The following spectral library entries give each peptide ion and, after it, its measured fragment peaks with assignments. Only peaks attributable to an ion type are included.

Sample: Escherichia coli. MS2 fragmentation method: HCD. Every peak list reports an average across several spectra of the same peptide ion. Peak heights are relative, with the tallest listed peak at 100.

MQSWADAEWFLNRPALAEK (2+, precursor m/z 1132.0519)
260.103;100 [b2]
274.116;37 [internal SW]
329.126;32 [b3-H2O]
347.135;57 [b3]
898.510;37 [y8]
1011.585;58 [y9]
1158.649;97 [y10]
1344.728;86 [y11]
1345.722;88 [y11+i]
1473.762;43 [y12]
1474.782;45 [y12+i]
1544.807;50 [y13]
1545.806;66 [y13+i]
1730.869;43 [y15]
1731.894;40 [y15+i]
Confidence in the match: 99%

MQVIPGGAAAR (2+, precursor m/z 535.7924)
101.071;4 [imm. Q]
104.053;22 [imm. M]
112.087;3 [imm. R-NH3]
155.082;3 [internal PG]
158.093;5 [y1-NH3]
175.119;26 [y1]
186.088;2 [internal GGA]
200.140;4 [internal QV-CO]
212.104;6 [internal PGG]
228.135;4 [internal QV]
229.131;3 [y2-NH3]
232.112;4 [a2]
243.080;11 [b2-NH3]
246.156;2 [y2]
257.125;2 [internal GGAA]
260.107;92 [b2]
283.141;9 [internal PGGA]
300.167;8 [y7^2]
341.220;2 [internal QVI]
342.148;3 [b3-NH3]
354.178;9 [internal PGGAA]
359.176;26 [b3]
425.216;5 [internal PGGAAA]
445.252;2 [y5]
502.274;7 [y6]
582.301;13 [y7-NH3]
599.327;100 [y7]
695.388;2 [y8-NH3]
712.410;18 [y8]
811.480;24 [y9]
922.517;2 [y10-NH3]
Confidence in the match: 99%